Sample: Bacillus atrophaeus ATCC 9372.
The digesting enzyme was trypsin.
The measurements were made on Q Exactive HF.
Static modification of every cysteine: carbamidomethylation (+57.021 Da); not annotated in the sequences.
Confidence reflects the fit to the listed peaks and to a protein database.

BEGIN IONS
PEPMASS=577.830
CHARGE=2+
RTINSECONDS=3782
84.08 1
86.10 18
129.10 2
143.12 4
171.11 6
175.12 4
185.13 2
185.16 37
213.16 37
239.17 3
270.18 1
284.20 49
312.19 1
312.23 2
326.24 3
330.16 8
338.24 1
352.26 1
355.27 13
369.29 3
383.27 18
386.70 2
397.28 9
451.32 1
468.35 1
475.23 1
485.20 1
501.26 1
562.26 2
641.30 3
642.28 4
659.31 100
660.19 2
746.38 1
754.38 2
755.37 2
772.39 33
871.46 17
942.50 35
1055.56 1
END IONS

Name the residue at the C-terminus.
The residue is arginine (R).

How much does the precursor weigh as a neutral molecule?
Result 1153.645 Da; calc: (m/z − 1.00728) × 2.

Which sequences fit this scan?
- VLAVIPSNGER - 0.99

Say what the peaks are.
m/z 86.10: L/I immonium
m/z 143.12: int AV-28
m/z 171.11: int AV
m/z 175.12: y1
m/z 185.13: int LA
m/z 185.16: a2
m/z 213.16: b2
m/z 284.20: b3
m/z 330.16: y6(2+)
m/z 355.27: a4
m/z 383.27: b4
m/z 386.70: y7(2+)
m/z 397.28: int LAVI
m/z 475.23: y4
m/z 485.20: int PSNGE
m/z 562.26: y5
m/z 641.30: y6-18
m/z 642.28: y6-17
m/z 659.31: y6
m/z 754.38: y7-18
m/z 755.37: y7-17
m/z 772.39: y7
m/z 871.46: y8
m/z 942.50: y9

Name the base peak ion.
The ion at m/z 659.31 is y6, corresponding to the last 6 residues (PSNGER), charge 1+.

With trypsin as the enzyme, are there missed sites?
It has none.

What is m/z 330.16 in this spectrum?
At m/z 330.16 the ion is y6(2+), which denotes the last 6 residues (PSNGER), charge 2+.

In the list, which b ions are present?
b2, b3 and b4.